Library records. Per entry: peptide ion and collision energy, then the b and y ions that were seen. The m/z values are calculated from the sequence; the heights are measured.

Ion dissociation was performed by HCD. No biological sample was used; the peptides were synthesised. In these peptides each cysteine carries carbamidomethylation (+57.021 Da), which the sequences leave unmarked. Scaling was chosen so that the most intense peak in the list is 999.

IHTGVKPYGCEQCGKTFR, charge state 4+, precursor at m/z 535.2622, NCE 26
[175.119, 12] (y1),
[251.150, 287] (b2),
[276.169, 5] (y4 2+),
[304.679, 3] (y5 2+),
[322.187, 5] (y2),
[352.198, 34] (b3),
[367.221, 11] (b7 2+),
[384.695, 6] (y6 2+),
[409.219, 5] (b4),
[423.235, 24] (y3),
[448.724, 16] (y7 2+),
[448.753, 7] (b8 2+),
[477.264, 3] (b9 2+),
[501.555, 141] (y12 3+),
[508.288, 28] (b5),
[513.245, 11] (y8 2+),
[544.254, 26] (y13 3+),
[551.330, 8] (y4),
[557.279, 5] (b10 2+),
[577.276, 7] (y14 3+),
[593.261, 14] (y9 2+),
[596.284, 97] (y15 3+),
[606.287, 4] (b16 3+),
[608.352, 32] (y5),
[621.771, 78] (y10 2+),
[629.966, 999] (y16 3+),
[636.383, 14] (b6),
[675.652, 55] (y17 3+),
[685.830, 11] (b12 2+),
[703.303, 50] (y11 2+),
[751.829, 197] (y12 2+),
[768.382, 20] (y6),
[794.356, 7] (b14 2+),
[815.877, 20] (y13 2+),
[893.922, 5] (y15 2+),
[896.441, 5] (y7)

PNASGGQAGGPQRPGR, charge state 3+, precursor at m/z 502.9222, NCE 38
[175.119, 180] (y1),
[212.103, 510] (b2),
[283.140, 136] (b3),
[329.193, 301] (y3),
[355.706, 34] (y6 2+),
[384.217, 33] (y7 2+),
[412.728, 110] (y8 2+),
[448.246, 134] (y9 2+),
[484.215, 18] (b6),
[485.294, 15] (y4),
[512.276, 67] (y10 2+),
[540.786, 161] (y11 2+),
[569.297, 667] (y12 2+),
[612.813, 718] (y13 2+),
[648.332, 820] (y14 2+),
[705.353, 999] (y15 2+),
[824.449, 33] (y8),
[895.486, 38] (y9)

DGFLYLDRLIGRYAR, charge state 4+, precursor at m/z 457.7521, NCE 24
[173.056, 37] (b2),
[175.119, 6] (y1),
[320.124, 69] (b3),
[335.542, 14] (y8 3+),
[368.217, 4] (y6 2+),
[373.884, 23] (y9 3+),
[411.579, 92] (y10 3+),
[433.208, 10] (b4),
[465.933, 660] (y11 3+),
[502.809, 10] (y8 2+),
[503.628, 999] (y12 3+),
[552.651, 343] (y13 3+),
[560.323, 34] (y9 2+),
[571.658, 112] (y14 3+)

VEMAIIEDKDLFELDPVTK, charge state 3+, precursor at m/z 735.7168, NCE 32
[147.113, 223] (y1),
[229.118, 396] (b2),
[248.160, 325] (y2),
[280.158, 78] (y5 2+),
[360.159, 175] (b3),
[431.196, 112] (b4),
[444.282, 999] (y4),
[559.309, 214] (y5),
[672.393, 211] (y6),
[710.372, 93] (y12 2+),
[774.893, 135] (y13 2+),
[801.435, 324] (y7),
[831.435, 255] (y14 2+),
[887.977, 154] (y15 2+),
[923.496, 185] (y16 2+),
[948.504, 206] (y8),
[1061.588, 105] (y9),
[1176.615, 143] (y10)

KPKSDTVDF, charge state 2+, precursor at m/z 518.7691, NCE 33
[166.086, 993] (y1),
[226.155, 198] (b2),
[281.113, 999] (y2),
[329.182, 38] (b6 2+),
[354.250, 67] (b3),
[378.716, 33] (b7 2+),
[436.230, 418] (b8 2+),
[441.282, 17] (b4),
[556.309, 116] (b5),
[657.357, 335] (b6),
[756.425, 863] (b7),
[811.383, 38] (y7),
[871.452, 575] (b8),
[908.436, 188] (y8)

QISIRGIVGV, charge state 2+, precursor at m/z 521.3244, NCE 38
[118.086, 248] (y1),
[175.108, 463] (y2),
[242.150, 44] (b2),
[274.176, 59] (y3),
[328.198, 6] (b6 2+),
[329.182, 11] (b3),
[384.740, 3] (b7 2+),
[444.282, 3] (y5),
[462.785, 96] (b9 2+),
[600.383, 85] (y6),
[655.389, 41] (b6),
[713.467, 77] (y7),
[768.473, 67] (b7),
[800.499, 999] (y8),
[867.541, 35] (b8),
[913.583, 87] (y9),
[924.562, 34] (b9)

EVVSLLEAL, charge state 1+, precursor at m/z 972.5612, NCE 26
[132.102, 25] (y1),
[203.139, 40] (y2),
[229.118, 167] (b2),
[328.187, 210] (b3),
[332.182, 85] (y3),
[415.219, 297] (b4),
[445.266, 162] (y4),
[528.303, 843] (b5),
[558.350, 95] (y5),
[641.387, 999] (b6),
[645.382, 142] (y6),
[744.450, 76] (y7),
[770.429, 895] (b7),
[841.467, 645] (b8)

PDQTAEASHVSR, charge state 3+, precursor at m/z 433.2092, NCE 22
[175.119, 30] (y1),
[213.087, 349] (b2),
[249.643, 148] (y4 2+),
[262.151, 110] (y2),
[293.159, 106] (y5 2+),
[328.677, 229] (y6 2+),
[341.146, 153] (b3),
[361.219, 208] (y3),
[393.199, 77] (y7 2+),
[428.717, 497] (y8 2+),
[442.193, 51] (b4),
[469.204, 130] (b9 2+),
[479.241, 438] (y9 2+),
[498.278, 132] (y4),
[513.230, 50] (b5),
[518.738, 49] (b10 2+),
[543.270, 604] (y10 2+),
[585.310, 127] (y5),
[600.784, 999] (y11 2+),
[642.273, 100] (b6),
[656.347, 98] (y6),
[713.310, 56] (b7),
[785.390, 68] (y7),
[800.342, 29] (b8),
[856.427, 79] (y8),
[957.475, 58] (y9)